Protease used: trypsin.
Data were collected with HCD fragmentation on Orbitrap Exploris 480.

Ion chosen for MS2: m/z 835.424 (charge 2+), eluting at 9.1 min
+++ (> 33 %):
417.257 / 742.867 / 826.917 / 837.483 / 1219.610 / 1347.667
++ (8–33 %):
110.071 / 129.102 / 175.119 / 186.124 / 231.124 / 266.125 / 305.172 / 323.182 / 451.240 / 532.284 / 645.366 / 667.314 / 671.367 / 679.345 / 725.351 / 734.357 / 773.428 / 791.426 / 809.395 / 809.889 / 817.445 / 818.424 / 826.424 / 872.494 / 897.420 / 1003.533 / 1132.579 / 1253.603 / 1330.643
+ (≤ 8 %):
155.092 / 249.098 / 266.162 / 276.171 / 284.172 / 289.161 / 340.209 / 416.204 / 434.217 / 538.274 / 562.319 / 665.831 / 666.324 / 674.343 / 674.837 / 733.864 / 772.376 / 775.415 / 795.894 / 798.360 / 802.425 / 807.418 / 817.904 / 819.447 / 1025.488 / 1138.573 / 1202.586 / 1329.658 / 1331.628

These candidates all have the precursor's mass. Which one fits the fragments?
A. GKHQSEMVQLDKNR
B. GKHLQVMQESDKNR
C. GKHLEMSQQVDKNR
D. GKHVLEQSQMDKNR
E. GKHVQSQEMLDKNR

Choice A (GKHQSEMVQLDKNR). Matches (b and y ions) = 23 for A, 11 for B, 11 for C, 11 for D and 13 for E.

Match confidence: 0.99
Annotation: 110.07 -> immonium H | 175.12 -> y1 | 186.12 -> b2 | 266.13 -> internal HQ | 266.16 -> internal KH | 289.16 -> y2 | 305.17 -> b3-H2O | 323.18 -> b3 | 417.26 -> y3 | 434.22 -> b4-NH3 | 451.24 -> b4 | 532.28 -> y4 | 538.27 -> b5 | 645.37 -> y5 | 665.83 -> y11-NH3(2+) | 667.31 -> b6 | 674.34 -> y11(2+) | 733.86 -> y12-H2O(2+) | 734.36 -> y12-NH3(2+) | 742.87 -> y12(2+) | 773.43 -> y6 | 798.36 -> b7 | 826.42 -> prec-H2O(2+) | 826.92 -> prec-NH3(2+) | 872.49 -> y7 | 897.42 -> b8 | 1003.53 -> y8 | 1025.49 -> b9 | 1132.58 -> y9 | 1138.57 -> b10 | 1202.59 -> y10-NH3 | 1219.61 -> y10 | 1253.60 -> b11 | 1329.66 -> y11-H2O | 1330.64 -> y11-NH3 | 1347.67 -> y11